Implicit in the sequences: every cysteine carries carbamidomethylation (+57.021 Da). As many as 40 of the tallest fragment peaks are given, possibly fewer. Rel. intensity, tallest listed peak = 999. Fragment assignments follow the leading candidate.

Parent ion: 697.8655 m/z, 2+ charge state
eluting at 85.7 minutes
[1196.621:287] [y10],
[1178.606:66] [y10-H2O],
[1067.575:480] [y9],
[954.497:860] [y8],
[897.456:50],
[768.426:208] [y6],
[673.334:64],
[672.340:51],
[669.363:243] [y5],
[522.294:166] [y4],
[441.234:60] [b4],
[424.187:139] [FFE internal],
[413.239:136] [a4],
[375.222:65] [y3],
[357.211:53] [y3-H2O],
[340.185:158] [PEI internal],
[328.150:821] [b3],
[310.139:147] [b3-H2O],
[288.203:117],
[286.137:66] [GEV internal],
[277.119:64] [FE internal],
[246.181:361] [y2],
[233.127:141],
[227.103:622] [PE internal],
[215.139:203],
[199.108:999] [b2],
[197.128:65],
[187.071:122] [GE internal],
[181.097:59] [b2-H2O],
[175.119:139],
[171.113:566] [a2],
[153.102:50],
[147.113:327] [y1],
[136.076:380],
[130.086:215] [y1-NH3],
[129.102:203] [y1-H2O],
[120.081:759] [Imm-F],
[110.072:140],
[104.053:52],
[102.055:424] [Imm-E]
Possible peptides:
1. TPEIGEVFFEVK	99%
Chemical formula: C66H99N13O20
Theoretical neutral mass: 1393.7129 Da
Matched intensity: 86%
Cleavages seen: 9 of 11
Order not shown by the fragments: T1-P2, G5-E6

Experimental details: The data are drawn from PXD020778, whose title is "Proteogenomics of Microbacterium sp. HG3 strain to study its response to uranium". In terms of species, the sample is from Microbacterium sp. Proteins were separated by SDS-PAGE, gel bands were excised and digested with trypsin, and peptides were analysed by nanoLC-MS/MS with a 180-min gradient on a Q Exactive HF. The sample: strain: HG3. For digestion, trypsin was used. Acquisition was done on Q Exactive HF.